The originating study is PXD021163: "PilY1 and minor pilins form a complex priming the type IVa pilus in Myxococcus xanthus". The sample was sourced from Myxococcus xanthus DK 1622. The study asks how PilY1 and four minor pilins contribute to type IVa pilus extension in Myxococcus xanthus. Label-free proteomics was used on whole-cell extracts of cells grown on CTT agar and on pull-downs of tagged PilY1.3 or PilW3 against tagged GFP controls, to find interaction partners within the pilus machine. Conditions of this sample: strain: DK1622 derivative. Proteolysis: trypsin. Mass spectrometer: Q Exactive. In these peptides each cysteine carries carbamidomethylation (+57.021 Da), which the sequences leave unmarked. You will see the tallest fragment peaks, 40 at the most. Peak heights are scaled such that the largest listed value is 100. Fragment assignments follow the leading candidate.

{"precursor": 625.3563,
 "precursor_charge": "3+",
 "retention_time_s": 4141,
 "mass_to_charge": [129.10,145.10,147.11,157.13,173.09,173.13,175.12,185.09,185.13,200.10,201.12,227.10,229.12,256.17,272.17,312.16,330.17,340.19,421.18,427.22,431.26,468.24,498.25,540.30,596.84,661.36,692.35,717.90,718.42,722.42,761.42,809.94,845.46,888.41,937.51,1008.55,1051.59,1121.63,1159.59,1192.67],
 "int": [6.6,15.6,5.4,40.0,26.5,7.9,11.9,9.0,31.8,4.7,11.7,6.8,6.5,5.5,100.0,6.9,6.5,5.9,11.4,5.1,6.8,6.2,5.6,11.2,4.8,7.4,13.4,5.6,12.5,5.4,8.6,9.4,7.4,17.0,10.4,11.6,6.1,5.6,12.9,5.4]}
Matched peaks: 147.11 (y1); 431.26 (y4); 722.42 (y6); 937.51 (y8); 1008.55 (y9); 1121.63 (y10); 1192.67 (y11); 596.84 (y11^2); 661.36 (y12^2); 717.90 (y13^2); 761.42 (y14^2); 809.94 (y15^2); 540.30 (y15^3); 845.46 (y16^2); 185.13 (b2); 256.17 (b3); 129.10 (y1-H2O); 157.13 (a2); 312.16 (internal SIE-H2O); 330.17 (internal SIE); 427.22 (internal PSIE); 498.25 (internal PSIEA)
First choice: AIAPSIEALASQYKGQVK
Assignment confidence: fairly confident, 90%
Next best: none found
Error: +8.6 ppm; Bond coverage: 12 of 17; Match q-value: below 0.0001; Organism: Myxococcus xanthus; Measured neutral mass: 1873.047 Da; Order not fixed by the main ion series: A1-I2, S11-Q12, Y13-K14, G15-V17